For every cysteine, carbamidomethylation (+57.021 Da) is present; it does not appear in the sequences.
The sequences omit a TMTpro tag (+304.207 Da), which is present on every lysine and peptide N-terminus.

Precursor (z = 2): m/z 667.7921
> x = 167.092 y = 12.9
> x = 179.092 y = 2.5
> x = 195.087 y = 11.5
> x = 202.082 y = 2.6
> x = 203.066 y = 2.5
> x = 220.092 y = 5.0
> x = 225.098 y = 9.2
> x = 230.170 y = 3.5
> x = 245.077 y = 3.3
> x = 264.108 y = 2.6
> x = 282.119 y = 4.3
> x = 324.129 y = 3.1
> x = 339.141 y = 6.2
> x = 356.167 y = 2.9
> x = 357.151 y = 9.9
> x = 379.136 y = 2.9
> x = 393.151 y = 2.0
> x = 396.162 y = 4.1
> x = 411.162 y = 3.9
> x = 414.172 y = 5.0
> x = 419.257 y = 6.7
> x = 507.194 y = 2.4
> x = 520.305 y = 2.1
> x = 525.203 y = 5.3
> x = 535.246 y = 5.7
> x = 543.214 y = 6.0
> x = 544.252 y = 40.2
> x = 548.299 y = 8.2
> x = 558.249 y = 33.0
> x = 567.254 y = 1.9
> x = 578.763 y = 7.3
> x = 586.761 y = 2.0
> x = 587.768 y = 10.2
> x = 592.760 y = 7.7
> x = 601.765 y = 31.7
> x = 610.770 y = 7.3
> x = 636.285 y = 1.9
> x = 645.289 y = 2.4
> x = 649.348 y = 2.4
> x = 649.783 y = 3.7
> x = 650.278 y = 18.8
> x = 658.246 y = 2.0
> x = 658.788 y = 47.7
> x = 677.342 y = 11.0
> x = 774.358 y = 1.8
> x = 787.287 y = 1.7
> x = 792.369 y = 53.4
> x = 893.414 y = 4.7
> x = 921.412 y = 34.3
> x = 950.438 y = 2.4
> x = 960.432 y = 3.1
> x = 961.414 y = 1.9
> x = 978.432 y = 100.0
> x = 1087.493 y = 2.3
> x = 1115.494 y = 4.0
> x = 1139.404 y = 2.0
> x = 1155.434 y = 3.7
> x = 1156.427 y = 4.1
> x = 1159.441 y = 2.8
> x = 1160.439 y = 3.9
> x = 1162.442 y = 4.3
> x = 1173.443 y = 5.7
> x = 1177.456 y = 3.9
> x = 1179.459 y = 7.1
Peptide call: NEEDEGHSN
Assignment confidence: 99%
Modified residues: only the fixed ones; Formula: C46[13C]7H80N14[15N]2O24; Share of listed intensity explained: 74%; Protein: Heterogeneous nuclear ribonucleoprotein D0 (HNRNPD, Q14103); Residues: 73-81; Residues the ladder does not order: none
Fragment ions:
> x = 167.092 y = 12.9 assignment = GH-28 internal
> x = 179.092 y = 2.5 assignment = n/a
> x = 195.087 y = 11.5 assignment = GH internal
> x = 202.082 y = 2.6 assignment = y2-18
> x = 203.066 y = 2.5 assignment = y2-17
> x = 220.092 y = 5.0 assignment = y2
> x = 225.098 y = 9.2 assignment = HS internal
> x = 230.170 y = 3.5 assignment = n/a
> x = 245.077 y = 3.3 assignment = ED internal
> x = 264.108 y = 2.6 assignment = GHS-18 internal
> x = 282.119 y = 4.3 assignment = GHS internal
> x = 324.129 y = 3.1 assignment = EGH internal
> x = 339.141 y = 6.2 assignment = y3-18
> x = 356.167 y = 2.9 assignment = n/a
> x = 357.151 y = 9.9 assignment = y3
> x = 379.136 y = 2.9 assignment = n/a
> x = 393.151 y = 2.0 assignment = n/a
> x = 396.162 y = 4.1 assignment = y4-18
> x = 411.162 y = 3.9 assignment = EGHS internal
> x = 414.172 y = 5.0 assignment = y4
> x = 419.257 y = 6.7 assignment = b1
> x = 507.194 y = 2.4 assignment = n/a
> x = 520.305 y = 2.1 assignment = a2
> x = 525.203 y = 5.3 assignment = y5-18
> x = 535.246 y = 5.7 assignment = n/a
> x = 543.214 y = 6.0 assignment = y5
> x = 544.252 y = 40.2 assignment = n/a
> x = 548.299 y = 8.2 assignment = b2
> x = 558.249 y = 33.0 assignment = b7^2
> x = 567.254 y = 1.9 assignment = n/a
> x = 578.763 y = 7.3 assignment = n/a
> x = 586.761 y = 2.0 assignment = n/a
> x = 587.768 y = 10.2 assignment = n/a
> x = 592.760 y = 7.7 assignment = b8-18^2
> x = 601.765 y = 31.7 assignment = b8^2
> x = 610.770 y = 7.3 assignment = n/a
> x = 636.285 y = 1.9 assignment = n/a
> x = 645.289 y = 2.4 assignment = n/a
> x = 649.348 y = 2.4 assignment = a3
> x = 649.783 y = 3.7 assignment = n/a
> x = 650.278 y = 18.8 assignment = n/a
> x = 658.246 y = 2.0 assignment = y6
> x = 658.788 y = 47.7 assignment = parent-18^2
> x = 677.342 y = 11.0 assignment = b3
> x = 774.358 y = 1.8 assignment = b4-18
> x = 787.287 y = 1.7 assignment = y7
> x = 792.369 y = 53.4 assignment = b4
> x = 893.414 y = 4.7 assignment = a5
> x = 921.412 y = 34.3 assignment = b5
> x = 950.438 y = 2.4 assignment = a6
> x = 960.432 y = 3.1 assignment = n/a
> x = 961.414 y = 1.9 assignment = b6-17
> x = 978.432 y = 100.0 assignment = b6
> x = 1087.493 y = 2.3 assignment = a7
> x = 1115.494 y = 4.0 assignment = b7
> x = 1139.404 y = 2.0 assignment = n/a
> x = 1155.434 y = 3.7 assignment = n/a
> x = 1156.427 y = 4.1 assignment = n/a
> x = 1159.441 y = 2.8 assignment = n/a
> x = 1160.439 y = 3.9 assignment = n/a
> x = 1162.442 y = 4.3 assignment = n/a
> x = 1173.443 y = 5.7 assignment = n/a
> x = 1177.456 y = 3.9 assignment = n/a
> x = 1179.459 y = 7.1 assignment = n/a

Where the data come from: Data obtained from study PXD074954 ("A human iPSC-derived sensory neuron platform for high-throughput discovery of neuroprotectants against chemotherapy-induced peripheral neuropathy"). Derived from Homo sapiens. Sample conditions: run type: fraction series; extract: Fe-NTA phosphopeptide enrichment; fraction: 5. The proteins underwent trypsin digestion. Note that the data were acquired on Orbitrap Ascend with HCD fragmentation.